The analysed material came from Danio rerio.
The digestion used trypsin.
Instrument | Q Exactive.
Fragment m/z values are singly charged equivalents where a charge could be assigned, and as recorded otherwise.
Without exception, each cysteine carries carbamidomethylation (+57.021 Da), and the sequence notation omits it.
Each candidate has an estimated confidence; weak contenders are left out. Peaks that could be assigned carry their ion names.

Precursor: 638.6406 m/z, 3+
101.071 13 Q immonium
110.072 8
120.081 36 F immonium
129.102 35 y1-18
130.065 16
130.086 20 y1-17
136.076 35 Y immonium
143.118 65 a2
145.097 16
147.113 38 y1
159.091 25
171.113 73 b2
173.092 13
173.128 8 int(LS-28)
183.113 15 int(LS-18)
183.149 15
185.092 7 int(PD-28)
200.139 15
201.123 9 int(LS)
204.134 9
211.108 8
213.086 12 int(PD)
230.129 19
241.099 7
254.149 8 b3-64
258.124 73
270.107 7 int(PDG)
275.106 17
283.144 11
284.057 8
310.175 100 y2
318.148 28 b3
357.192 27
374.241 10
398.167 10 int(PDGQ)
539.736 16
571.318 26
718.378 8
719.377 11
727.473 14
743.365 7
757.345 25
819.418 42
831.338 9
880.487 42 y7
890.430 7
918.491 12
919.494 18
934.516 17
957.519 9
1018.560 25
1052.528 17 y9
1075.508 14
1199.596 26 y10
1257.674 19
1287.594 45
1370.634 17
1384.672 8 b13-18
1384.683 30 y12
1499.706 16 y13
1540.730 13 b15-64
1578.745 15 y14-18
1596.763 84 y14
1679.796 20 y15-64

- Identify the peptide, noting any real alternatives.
  AVM[Oxidation]PDGQFGDVRLSDYK (0.99)

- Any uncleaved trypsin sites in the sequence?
  Missed after R12; count 1.

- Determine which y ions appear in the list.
  y1, y2, y7, y9, y10, y12, y13 and y14.

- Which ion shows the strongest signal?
  m/z 310.175 represents y2, namely the last 2 residues (YK), charge 1+.